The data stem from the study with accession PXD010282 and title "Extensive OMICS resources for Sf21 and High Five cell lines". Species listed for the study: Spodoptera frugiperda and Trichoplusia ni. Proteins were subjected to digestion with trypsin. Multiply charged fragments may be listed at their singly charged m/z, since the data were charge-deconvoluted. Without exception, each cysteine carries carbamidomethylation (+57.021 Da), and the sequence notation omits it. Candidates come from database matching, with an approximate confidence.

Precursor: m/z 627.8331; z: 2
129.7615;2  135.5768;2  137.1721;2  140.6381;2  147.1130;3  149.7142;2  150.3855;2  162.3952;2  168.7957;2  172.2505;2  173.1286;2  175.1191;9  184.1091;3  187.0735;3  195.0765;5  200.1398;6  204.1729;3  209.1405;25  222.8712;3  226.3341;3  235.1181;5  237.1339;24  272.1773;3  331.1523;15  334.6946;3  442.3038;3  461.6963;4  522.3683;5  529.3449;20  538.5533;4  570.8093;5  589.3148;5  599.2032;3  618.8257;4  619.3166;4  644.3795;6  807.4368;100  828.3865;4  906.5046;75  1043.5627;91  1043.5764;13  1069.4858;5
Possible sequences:
1. NPHVYDLLQR (confidence 99%)
Formula: C56H87N17O16 | Precursor mass error: -0.0 ppm | Precursor neutral mass: 1253.652 Da | Order taken from the database: L7-Q9
Explained peaks: y1 (175.1191) | a2 (184.1091) | b2-NH3 (195.0765) | internal-HV-CO (209.1405) | internal-PH (235.1181) | internal-HV (237.1339) | b3-H2O (331.1523) | y4 (529.3449) | y9²⁺ (570.8093) | prec-H2O²⁺ (618.8257) | prec-NH3²⁺ (619.3166) | y5 (644.3795) | y6 (807.4368) | y7 (906.5046) | y8 (1043.5627)